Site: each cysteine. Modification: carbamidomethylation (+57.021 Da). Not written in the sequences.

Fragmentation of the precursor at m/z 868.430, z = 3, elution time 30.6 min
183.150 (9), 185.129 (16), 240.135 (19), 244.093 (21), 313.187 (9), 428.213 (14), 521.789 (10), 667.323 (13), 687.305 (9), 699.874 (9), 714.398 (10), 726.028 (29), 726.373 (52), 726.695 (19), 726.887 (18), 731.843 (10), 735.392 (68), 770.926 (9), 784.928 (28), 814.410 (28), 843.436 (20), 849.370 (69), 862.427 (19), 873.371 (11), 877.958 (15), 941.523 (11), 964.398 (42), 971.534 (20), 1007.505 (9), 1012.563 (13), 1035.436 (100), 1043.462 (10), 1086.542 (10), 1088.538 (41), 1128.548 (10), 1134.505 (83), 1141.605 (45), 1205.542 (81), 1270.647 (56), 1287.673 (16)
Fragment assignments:
b2	185.129
internal QD	244.093
b3	313.187
b4	428.213
y13²⁺	667.323
b12²⁺	699.874
internal PRLFAE	714.398
y14²⁺	731.843
b13²⁺	735.392
b14²⁺	784.928
y8	849.370
p-H2O³⁺	862.427
b16²⁺	877.958
b8	941.523
y9	964.398
b9	1012.563
y10	1035.436
y20²⁺	1088.538
y11	1134.505
b10	1141.605
y12	1205.542
b11	1270.647
Sequences that fit:
1. AIQDPRLFAEEKAVADTRDQADGS 0.99
Chemical formula: C109H175N33O41
Calculated mass: 2602.2623 Da
Share of listed intensity explained: 72%
Cleavages seen: 12 of 23
Measured neutral mass: 2602.268 Da

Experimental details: Species sampled: Homo sapiens. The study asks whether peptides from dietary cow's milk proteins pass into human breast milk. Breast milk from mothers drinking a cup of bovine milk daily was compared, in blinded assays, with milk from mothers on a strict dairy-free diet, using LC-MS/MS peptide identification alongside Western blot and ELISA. Recorded for this sample: material: breast milk. For these spectra the fragmentation method was HCD.